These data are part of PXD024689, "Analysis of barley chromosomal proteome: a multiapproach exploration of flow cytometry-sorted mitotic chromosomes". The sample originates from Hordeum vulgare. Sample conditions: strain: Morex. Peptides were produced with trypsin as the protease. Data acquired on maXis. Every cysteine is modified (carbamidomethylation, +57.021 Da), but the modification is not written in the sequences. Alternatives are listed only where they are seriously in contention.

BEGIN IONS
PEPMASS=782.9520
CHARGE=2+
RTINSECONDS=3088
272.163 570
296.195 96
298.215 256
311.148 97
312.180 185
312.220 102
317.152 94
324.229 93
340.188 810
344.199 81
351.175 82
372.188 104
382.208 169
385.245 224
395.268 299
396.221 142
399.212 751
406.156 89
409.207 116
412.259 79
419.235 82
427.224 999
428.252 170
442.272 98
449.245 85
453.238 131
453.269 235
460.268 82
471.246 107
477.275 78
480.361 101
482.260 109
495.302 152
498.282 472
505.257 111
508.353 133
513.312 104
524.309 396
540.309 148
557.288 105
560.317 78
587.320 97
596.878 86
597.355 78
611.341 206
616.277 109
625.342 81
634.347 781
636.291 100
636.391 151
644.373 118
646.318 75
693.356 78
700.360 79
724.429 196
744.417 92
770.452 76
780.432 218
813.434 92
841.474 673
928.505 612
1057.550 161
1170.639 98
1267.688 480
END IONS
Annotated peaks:
* 312.180 = y2
* 399.212 = y3
* 498.282 = y4
* 597.355 = y5
* 744.417 = y6
* 841.474 = y7
* 928.505 = y8
* 1057.550 = y9
* 1170.639 = y10
* 1267.688 = y11
* 634.347 = y11++
* 298.215 = b3
* 395.268 = b4
* 508.353 = b5
* 724.429 = b7
* 625.342 = y11-H2O++
* 480.361 = a5
* 324.229 = internal-IPL
* 340.188 = internal-PLE
* 344.199 = internal-PFV
* 427.224 = internal-PLES
Proposed sequence: LAIPLESPFVVSHR
Match confidence: confident
Modifications: none; Theoretical neutral mass: 1563.8773 Da; Precursor mass error: +7.7 ppm; Explained intensity: 57%; Bond coverage: 10 of 13; Protein: PDZ domain-containing protein (LOC123401807, A0A8I6XWG4); Residues: 481-494; Species: Hordeum vulgare; Precursor neutral mass: 1563.889 Da; Order not fixed by the main ion series: L1-I3, H13-R14